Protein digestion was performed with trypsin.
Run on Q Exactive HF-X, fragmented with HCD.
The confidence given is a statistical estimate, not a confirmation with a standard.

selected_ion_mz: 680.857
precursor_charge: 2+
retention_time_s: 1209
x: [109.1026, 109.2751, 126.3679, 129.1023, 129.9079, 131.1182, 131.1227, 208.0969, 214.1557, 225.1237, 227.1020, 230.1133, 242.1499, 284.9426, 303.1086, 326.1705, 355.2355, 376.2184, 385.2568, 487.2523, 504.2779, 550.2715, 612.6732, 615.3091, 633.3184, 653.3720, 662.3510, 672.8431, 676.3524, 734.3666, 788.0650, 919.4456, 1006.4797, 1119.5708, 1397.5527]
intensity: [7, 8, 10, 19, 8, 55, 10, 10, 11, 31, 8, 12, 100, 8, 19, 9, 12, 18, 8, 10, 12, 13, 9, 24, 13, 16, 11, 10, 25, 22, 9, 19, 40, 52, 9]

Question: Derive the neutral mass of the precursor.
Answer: In daltons, 1359.699, from (m/z − 1.00728) × 2.

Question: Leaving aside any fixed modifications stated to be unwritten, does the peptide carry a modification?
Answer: The answer is no.

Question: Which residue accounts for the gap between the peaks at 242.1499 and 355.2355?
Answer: The observed gap, 113.0856, agrees with the residue mass of leucine or isoleucine (L/I), 113.0841.

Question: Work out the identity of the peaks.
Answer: y_3 at 376.2184, y_4 at 504.2779, y_5 at 633.3184, y_6 at 734.3666, y_8 at 919.4456, y_9 at 1006.4797, y_10 at 1119.5708, b_2 at 242.1499, b_3 at 355.2355, y_1-H2O at 129.1023, y_4-NH3 at 487.2523, y_5-H2O at 615.3091, b_2-NH3 at 225.1237, a_2 at 214.1557, internal-QT at 230.1133

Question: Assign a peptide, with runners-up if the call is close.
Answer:
* IQLSGQTEQTQK (0.99)

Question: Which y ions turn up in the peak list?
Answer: y3, y4, y5, y6, y8, y9 and y10.

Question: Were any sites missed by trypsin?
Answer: Zero.